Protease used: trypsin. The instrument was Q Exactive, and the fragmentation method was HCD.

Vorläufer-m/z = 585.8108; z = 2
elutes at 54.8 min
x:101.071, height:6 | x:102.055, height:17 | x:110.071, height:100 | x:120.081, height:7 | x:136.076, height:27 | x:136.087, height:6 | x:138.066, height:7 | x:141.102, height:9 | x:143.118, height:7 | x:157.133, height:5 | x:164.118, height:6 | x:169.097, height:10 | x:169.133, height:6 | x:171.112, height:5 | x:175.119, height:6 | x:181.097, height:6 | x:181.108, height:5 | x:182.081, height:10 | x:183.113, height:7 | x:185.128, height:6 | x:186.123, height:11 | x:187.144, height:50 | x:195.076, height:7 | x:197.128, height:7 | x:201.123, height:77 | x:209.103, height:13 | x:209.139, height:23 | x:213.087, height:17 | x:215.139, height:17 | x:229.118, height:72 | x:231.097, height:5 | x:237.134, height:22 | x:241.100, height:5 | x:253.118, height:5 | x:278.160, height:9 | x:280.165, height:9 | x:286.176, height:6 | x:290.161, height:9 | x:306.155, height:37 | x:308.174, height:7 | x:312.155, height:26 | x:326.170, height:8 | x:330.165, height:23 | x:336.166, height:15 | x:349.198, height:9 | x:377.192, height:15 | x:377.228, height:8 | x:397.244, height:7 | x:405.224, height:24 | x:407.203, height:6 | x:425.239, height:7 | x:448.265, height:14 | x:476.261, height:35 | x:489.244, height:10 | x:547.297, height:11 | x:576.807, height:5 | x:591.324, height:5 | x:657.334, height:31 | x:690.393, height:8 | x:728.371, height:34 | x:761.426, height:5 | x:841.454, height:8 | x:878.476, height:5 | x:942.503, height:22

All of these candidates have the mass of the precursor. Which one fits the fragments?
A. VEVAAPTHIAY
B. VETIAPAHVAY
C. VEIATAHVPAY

Chosen: B (VETIAPAHVAY).

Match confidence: very high
Annotated peaks: 102.06 is imm(E); 110.07 is imm(H); 136.08 is imm(Y); 141.10 is int AP-CO; 143.12 is int VA-CO; 157.13 is int IA-CO; 169.10 is int AP; 171.11 is int VA; 181.11 is int AH-CO; 182.08 is y1; 185.13 is int IA; 187.14 is int TI-CO; 197.13 is int TI-H2O; 201.12 is a2; 209.10 is int AH; 209.14 is int HV-CO; 213.09 is int ET-H2O; 215.14 is int TI; 229.12 is b2; 231.10 is int ET; 237.13 is int HV; 253.12 is y2; 286.18 is int TIA; 306.16 is int PAH; 308.17 is int AHV; 312.16 is b3-H2O; 330.17 is b3; 377.19 is int APAH; 405.22 is int PAHV; 425.24 is b4-H2O; 476.26 is int PAHVA; 489.24 is y4; 576.81 is p-H2O++; 657.33 is y6; 728.37 is y7; 841.45 is y8; 942.50 is y9